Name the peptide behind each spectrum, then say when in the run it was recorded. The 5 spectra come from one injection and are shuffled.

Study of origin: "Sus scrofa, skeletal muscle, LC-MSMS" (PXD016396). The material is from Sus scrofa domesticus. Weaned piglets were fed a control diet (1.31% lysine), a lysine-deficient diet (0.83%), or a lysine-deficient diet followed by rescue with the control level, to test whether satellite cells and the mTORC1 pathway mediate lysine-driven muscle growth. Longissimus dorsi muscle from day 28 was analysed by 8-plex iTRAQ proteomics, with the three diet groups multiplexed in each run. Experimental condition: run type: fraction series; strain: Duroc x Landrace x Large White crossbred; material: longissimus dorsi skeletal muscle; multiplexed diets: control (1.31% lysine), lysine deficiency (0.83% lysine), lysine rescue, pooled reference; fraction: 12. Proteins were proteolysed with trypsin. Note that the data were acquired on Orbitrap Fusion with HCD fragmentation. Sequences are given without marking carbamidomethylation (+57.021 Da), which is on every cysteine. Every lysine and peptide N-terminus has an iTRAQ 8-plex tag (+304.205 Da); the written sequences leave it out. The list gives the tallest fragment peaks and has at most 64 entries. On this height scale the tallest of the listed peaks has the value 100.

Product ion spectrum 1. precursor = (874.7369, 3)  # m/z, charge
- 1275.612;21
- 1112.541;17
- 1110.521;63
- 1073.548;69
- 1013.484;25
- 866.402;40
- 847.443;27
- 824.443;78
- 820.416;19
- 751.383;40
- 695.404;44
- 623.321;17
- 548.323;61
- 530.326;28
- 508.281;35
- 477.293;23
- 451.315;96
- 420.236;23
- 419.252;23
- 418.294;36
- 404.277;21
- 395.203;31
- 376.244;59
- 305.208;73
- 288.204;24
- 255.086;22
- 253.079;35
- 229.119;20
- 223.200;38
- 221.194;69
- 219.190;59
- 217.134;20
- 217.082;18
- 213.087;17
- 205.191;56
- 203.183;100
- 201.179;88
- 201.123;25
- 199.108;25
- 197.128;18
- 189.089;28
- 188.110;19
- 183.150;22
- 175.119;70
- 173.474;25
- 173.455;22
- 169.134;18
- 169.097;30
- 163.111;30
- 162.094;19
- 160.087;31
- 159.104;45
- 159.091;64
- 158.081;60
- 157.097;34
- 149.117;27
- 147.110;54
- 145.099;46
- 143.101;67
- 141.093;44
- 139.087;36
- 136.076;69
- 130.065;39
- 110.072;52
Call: ATAFEWDTDGNPFDQDIYGR, 99%
Matched peaks: imm. Y (136.076) | imm. W (159.091) | y1 (175.119) | b1 (376.244) | y3 (395.203) | b2 (477.293) | y4 (508.281) | b3-18 (530.326) | y5 (623.321) | b4 (695.404) | y6 (751.383) | b5 (824.443) | y7 (866.402) | y8 (1013.484) | y9 (1110.521)
Eluted at 66.3 min

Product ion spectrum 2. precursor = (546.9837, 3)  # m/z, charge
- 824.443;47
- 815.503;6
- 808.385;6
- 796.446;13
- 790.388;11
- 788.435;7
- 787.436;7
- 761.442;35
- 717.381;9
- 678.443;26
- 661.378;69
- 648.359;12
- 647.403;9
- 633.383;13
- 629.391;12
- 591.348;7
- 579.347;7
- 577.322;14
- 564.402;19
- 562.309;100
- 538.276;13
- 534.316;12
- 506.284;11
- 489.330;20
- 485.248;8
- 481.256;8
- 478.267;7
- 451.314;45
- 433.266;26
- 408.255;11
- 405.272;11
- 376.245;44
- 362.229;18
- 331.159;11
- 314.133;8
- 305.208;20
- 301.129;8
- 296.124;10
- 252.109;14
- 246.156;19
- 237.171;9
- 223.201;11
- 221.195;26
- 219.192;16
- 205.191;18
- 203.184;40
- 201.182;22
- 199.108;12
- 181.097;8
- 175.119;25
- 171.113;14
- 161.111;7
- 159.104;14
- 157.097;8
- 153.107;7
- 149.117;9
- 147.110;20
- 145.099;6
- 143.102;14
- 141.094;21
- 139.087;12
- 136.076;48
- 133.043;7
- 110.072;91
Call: GAEVYHNLK, 99%
Matched peaks: imm. H (110.072) | imm. Y (136.076) | int HN (252.109) | int YH (301.129) | b1 (362.229) | a2 (405.272) | y4^2+ (408.255) | b2 (433.266) | y1 (451.314) | b6^2+ (481.256) | a3 (534.316) | b7^2+ (538.276) | b3 (562.309) | y2 (564.402) | a4 (633.383) | b4 (661.378) | y3 (678.443) | a5 (796.446) | y4 (815.503) | b5 (824.443)
Eluted at 29.6 min

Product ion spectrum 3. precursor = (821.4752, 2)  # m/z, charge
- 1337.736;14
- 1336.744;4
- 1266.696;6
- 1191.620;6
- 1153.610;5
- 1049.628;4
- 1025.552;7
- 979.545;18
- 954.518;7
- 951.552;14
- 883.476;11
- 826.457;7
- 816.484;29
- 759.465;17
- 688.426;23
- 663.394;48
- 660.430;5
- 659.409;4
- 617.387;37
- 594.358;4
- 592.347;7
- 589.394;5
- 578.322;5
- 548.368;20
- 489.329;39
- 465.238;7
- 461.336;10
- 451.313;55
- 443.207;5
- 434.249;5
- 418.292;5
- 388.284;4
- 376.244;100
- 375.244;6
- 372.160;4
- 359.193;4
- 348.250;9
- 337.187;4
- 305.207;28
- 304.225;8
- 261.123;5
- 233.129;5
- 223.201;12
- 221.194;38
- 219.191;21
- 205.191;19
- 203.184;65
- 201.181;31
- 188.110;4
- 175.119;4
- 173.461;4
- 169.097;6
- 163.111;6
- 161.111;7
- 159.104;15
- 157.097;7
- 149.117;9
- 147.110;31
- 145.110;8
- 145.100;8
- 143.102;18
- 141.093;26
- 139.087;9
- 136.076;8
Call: AIQAAGYPDK, 99%
Matched peaks: imm. Y (136.076) | int YP-28 (233.129) | int YP (261.123) | a1 (348.250) | b1 (376.244) | y1 (451.313) | a2 (461.336) | b2 (489.329) | a3 (589.394) | b3 (617.387) | a4 (660.430) | y3 (663.394) | b4 (688.426) | b5 (759.465) | b6 (816.484) | y4 (826.457) | y5 (883.476) | a7 (951.552) | y6 (954.518) | b7 (979.545) | y7 (1025.552) | y8 (1153.610) | b9 (1191.620) | y9 (1266.696)
Eluted at 35.9 min

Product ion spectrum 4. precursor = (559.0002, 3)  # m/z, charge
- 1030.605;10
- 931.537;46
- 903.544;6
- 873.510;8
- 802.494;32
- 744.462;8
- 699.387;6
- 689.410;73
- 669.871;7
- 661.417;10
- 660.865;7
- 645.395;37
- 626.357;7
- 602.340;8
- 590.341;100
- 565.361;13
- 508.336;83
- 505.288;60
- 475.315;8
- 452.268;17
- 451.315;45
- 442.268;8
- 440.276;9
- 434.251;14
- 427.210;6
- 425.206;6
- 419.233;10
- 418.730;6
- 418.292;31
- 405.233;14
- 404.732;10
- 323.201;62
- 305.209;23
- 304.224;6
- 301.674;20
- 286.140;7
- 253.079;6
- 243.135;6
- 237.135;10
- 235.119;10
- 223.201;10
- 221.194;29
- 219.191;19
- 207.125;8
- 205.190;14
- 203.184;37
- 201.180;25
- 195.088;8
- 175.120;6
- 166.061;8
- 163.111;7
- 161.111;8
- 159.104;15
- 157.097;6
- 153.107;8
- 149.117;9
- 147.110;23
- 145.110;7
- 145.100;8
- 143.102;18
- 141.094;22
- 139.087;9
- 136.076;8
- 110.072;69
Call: LGDVIEVHGK, 99%
Matched peaks: imm. H (110.072) | int HG (195.088) | int VH (237.135) | tag ion (305.209) | y3^2+ (323.201) | b1 (418.292) | y1 (451.315) | b2 (475.315) | y2 (508.336) | b3 (590.341) | y3 (645.395) | a4 (661.417) | b4 (689.410) | y4 (744.462) | b5 (802.494) | y5 (873.510) | a6 (903.544) | b6 (931.537) | b7 (1030.605)
Eluted at 42.8 min

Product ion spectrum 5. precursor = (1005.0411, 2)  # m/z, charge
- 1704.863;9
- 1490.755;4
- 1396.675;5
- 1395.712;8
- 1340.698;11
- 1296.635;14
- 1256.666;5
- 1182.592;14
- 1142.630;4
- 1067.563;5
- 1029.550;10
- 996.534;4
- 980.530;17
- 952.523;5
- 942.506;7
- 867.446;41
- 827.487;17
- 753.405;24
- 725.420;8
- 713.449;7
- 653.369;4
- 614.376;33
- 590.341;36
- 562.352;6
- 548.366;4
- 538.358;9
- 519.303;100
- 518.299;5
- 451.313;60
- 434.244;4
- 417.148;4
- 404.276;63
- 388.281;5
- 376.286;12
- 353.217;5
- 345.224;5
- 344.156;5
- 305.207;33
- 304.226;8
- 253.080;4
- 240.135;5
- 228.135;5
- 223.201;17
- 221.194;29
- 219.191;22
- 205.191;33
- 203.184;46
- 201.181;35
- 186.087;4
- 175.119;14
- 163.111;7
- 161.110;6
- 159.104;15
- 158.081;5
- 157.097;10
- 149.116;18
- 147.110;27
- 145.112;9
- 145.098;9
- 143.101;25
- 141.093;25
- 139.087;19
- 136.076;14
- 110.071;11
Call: VN[Deamidated]AYNLSDNVYK, 99%
Matched peaks: imm. Y (136.076) | int NL (228.135) | a1 (376.286) | b1 (404.276) | y1 (451.313) | b2 (519.303) | a3 (562.352) | b3 (590.341) | y2 (614.376) | y3 (713.449) | b4 (753.405) | y4 (827.487) | b5 (867.446) | y5 (942.506) | b6 (980.530) | parent-17^2+ (996.534) | y6 (1029.550) | b7 (1067.563) | y7 (1142.630) | b8 (1182.592) | y8 (1256.666) | b9 (1296.635) | b10 (1395.712) | y10 (1490.755)
Eluted at 50.7 min